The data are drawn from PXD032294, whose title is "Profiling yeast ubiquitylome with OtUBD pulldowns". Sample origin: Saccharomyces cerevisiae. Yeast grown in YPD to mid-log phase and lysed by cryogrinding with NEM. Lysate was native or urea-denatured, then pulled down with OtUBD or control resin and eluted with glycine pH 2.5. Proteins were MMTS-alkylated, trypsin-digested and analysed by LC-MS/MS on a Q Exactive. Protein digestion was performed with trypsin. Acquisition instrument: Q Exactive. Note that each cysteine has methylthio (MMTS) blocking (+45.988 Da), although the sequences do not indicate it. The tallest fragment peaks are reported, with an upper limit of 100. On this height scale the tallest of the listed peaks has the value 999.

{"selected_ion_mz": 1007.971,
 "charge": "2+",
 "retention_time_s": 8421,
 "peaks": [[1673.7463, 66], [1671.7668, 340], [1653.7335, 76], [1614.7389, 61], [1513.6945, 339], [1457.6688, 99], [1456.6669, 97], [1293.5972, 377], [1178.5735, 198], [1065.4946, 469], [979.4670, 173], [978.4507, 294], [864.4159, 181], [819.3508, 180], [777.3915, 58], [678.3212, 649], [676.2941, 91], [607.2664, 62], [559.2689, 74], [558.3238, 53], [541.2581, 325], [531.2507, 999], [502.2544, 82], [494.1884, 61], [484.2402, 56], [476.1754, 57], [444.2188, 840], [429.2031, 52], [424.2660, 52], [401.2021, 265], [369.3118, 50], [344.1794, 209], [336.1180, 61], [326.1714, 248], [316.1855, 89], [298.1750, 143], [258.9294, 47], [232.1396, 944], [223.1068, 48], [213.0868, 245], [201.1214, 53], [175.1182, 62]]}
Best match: (+42.01)-TSIGTGYDLSNSVFSPDGR - 99%
PTMs: acetylation on the N-terminus | Theoretical neutral mass: 2013.9280 Da | Explained intensity: 89% | Backbone bonds with an ion: 15 of 18 | Protein match: Probable proteasome subunit alpha type-7 (PRE10, P21242) | Position in protein: 2-20 | Measured neutral mass: 2013.927 Da | Order not fixed by the main ion series: T1-I3, P16-D17
Fragment annotation: y1 (175.12), y2 (232.14), y4 (444.22), y5 (531.25), y6 (678.32), y7 (777.39), y8 (864.42), y9 (978.45), y10 (1065.49), y11 (1178.57), y12 (1293.60), y13 (1456.67), y14 (1513.69), y15 (1614.74), y16 (1671.77), b3 (344.18), b4 (401.20), b5 (502.25), b6 (559.27), y16-H2O (1653.73), b2-H2O (213.09), b3-H2O (326.17), b5-H2O (484.24), b6-H2O (541.26), b8-H2O (819.35), a3 (316.19), int. SI (201.12), int. GYD (336.12), y13 isotope (1457.67)